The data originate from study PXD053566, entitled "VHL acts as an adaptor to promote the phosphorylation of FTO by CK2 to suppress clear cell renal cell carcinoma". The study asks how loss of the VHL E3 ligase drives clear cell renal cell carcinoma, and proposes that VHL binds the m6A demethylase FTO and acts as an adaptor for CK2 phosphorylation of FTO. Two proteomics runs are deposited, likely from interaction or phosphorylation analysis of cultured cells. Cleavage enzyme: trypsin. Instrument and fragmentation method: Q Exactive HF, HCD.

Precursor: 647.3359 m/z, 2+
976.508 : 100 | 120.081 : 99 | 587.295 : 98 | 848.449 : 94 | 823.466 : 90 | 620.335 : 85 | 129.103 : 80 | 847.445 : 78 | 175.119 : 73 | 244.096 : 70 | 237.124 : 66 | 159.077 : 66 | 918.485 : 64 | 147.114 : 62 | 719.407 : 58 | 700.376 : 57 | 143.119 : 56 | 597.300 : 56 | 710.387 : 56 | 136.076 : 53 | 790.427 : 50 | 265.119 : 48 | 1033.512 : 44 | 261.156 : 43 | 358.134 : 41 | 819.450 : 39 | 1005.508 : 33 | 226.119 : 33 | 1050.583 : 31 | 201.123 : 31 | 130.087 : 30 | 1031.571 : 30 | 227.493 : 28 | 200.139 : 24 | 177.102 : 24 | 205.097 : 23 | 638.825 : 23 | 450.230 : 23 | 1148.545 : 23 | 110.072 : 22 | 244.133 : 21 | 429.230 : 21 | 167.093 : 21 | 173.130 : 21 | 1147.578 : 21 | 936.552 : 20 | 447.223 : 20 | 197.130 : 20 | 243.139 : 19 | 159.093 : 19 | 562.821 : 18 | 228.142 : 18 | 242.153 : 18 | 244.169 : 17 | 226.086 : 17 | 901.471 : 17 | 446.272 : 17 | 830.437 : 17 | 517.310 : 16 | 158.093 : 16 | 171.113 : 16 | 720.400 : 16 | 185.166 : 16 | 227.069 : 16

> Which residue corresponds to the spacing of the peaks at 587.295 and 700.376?
Gap 113.081: leucine or isoleucine (L/I), residue mass 113.084.

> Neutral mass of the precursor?
1292.657 Da, obtained as 2 × (m/z − 1.00728).

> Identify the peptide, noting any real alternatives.
RAPFDLFE[Carbamidomethyl]NK
Posterior probability: 90%

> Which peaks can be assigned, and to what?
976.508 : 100 none | 120.081 : 99 imm. F | 587.295 : 98 b(5) | 848.449 : 94 none | 823.466 : 90 none | 620.335 : 85 none | 129.103 : 80 y(1)-H2O | 847.445 : 78 b(7) | 175.119 : 73 none | 244.096 : 70 none | 237.124 : 66 none | 159.077 : 66 none | 918.485 : 64 none | 147.114 : 62 y(1) | 719.407 : 58 none | 700.376 : 57 b(6) | 143.119 : 56 none | 597.300 : 56 none | 710.387 : 56 none | 136.076 : 53 none | 790.427 : 50 none | 265.119 : 48 none | 1033.512 : 44 b(8) | 261.156 : 43 y(2) | 358.134 : 41 none | 819.450 : 39 a(7) | 1005.508 : 33 none | 226.119 : 33 none | 1050.583 : 31 none | 201.123 : 31 none | 130.087 : 30 y(1)-NH3 | 1031.571 : 30 none | 227.493 : 28 none | 200.139 : 24 none | 177.102 : 24 none | 205.097 : 23 none | 638.825 : 23 parent-NH3++ | 450.230 : 23 none | 1148.545 : 23 none | 110.072 : 22 none | 244.133 : 21 y(2)-NH3 | 429.230 : 21 none | 167.093 : 21 none | 173.130 : 21 none | 1147.578 : 21 none | 936.552 : 20 none | 447.223 : 20 y(3) | 197.130 : 20 none | 243.139 : 19 none | 159.093 : 19 none | 562.821 : 18 none | 228.142 : 18 b(2) | 242.153 : 18 none | 244.169 : 17 none | 226.086 : 17 none | 901.471 : 17 none | 446.272 : 17 none | 830.437 : 17 none | 517.310 : 16 none | 158.093 : 16 none | 171.113 : 16 none | 720.400 : 16 none | 185.166 : 16 none | 227.069 : 16 none

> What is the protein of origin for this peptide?
Heat shock protein HSP 90-beta (HSP90AB1, P08238), residues 338 to 347; the same sequence is also encoded elsewhere (other genes: 1).

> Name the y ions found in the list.
y1, y2 and y3.